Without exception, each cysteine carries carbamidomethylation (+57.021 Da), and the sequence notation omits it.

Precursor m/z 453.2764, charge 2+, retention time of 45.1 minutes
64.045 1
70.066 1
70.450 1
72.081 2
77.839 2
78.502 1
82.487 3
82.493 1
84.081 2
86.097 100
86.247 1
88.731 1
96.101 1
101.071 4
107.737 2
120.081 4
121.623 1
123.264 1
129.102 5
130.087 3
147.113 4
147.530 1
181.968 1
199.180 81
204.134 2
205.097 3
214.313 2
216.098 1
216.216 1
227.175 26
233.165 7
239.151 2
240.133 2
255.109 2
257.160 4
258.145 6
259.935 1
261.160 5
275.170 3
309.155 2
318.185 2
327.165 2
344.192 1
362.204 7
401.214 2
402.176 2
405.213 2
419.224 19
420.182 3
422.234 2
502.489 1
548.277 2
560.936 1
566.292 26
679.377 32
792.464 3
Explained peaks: 147.113 y1, 275.170 y2, 362.204 y3, 419.224 y4, 566.292 y5, 679.377 y6, 792.464 y7, 227.175 b2, 129.102 y1-H2O, 130.087 y1-NH3, 257.160 y2-H2O, 258.145 y2-NH3, 344.192 y3-H2O, 401.214 y4-H2O, 548.277 y5-H2O, 199.180 a2, 205.097 internal FG, 216.098 internal SQ, 233.165 internal IF-CO, 261.160 internal IF, 405.213 internal IFGS, 84.081 imm K-NH3, 86.097 imm L/I, 101.071 imm Q, 120.081 imm F
Putative peptide: LIIFGSQK (almost certain, 99%)
Chemical formula: C43H72N10O11; Mass error: +0.0 ppm; Intensity explained: 87%; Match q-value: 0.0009; Protein match: Nephrocystin 3-like N-terminal domain-containing protein (ASPBRDRAFT_211648, A0A1L9U3L0); Protein positions: 461-468; Species: Aspergillus brasiliensis; Residues whose order the peaks leave open: none

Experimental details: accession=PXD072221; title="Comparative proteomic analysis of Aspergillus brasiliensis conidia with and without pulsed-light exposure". This sample is of Aspergillus brasiliensis CBS 101740 origin. Conditions of this sample: strain: CBS 101740; material: conidia; treatment: pulsed light; dose: 1.24 J/cm2. Proteins were digested with trypsin. The experiment used Q Exactive HF as its mass spectrometer.